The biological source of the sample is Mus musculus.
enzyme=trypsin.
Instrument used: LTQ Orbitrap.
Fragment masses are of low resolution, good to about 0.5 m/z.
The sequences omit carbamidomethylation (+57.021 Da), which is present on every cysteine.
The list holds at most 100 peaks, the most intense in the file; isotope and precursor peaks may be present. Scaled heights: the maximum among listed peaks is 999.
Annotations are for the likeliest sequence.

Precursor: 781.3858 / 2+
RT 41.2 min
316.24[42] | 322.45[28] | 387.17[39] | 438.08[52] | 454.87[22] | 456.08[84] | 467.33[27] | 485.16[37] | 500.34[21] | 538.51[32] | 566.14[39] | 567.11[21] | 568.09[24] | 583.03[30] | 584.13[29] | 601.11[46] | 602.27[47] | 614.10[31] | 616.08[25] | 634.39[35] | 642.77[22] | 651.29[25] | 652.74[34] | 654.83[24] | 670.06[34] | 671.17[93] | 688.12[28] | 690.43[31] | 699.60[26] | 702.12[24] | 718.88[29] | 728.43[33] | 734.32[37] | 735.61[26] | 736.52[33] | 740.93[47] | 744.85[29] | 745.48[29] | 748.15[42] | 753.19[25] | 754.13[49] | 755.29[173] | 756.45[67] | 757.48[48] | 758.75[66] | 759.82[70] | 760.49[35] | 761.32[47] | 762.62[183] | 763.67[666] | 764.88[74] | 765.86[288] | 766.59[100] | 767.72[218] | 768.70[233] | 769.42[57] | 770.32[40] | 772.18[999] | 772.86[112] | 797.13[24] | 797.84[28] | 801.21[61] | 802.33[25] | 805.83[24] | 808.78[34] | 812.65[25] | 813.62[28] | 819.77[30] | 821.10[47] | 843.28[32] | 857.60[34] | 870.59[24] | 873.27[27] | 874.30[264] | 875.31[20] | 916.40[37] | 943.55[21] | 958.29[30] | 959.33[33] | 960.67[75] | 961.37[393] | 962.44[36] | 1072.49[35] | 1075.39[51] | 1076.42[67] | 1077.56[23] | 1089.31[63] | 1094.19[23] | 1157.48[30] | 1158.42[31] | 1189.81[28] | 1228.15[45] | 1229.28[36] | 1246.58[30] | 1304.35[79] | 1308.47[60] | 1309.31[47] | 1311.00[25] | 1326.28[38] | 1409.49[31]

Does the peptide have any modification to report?
Yes, it is modified: a heavy SILAC label on K13.

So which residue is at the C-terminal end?
Lysine (K).

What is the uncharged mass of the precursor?
First m/z − 1.00728, then × 2: 1560.757 Da.

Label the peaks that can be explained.
387.17	y3+ +AYK(+6)
614.10	y5+ +NL
874.30	y7+ +PY
961.37	y8+ +S
1089.31	y9+ +Q
601.11	b5+
688.12	b6+ +S
1409.49	b12+
456.08	b4-NH3+
583.03	b5-H2O+
670.06	b6-H2O+
671.17	b6-NH3+
1158.42	b10-NH3+
772.18	precursor-H2O++
875.31	y7+ M+1
962.44	y8+ M+1

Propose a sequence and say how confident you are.
1) QENTQSPYNLAYK(+6) (very strong)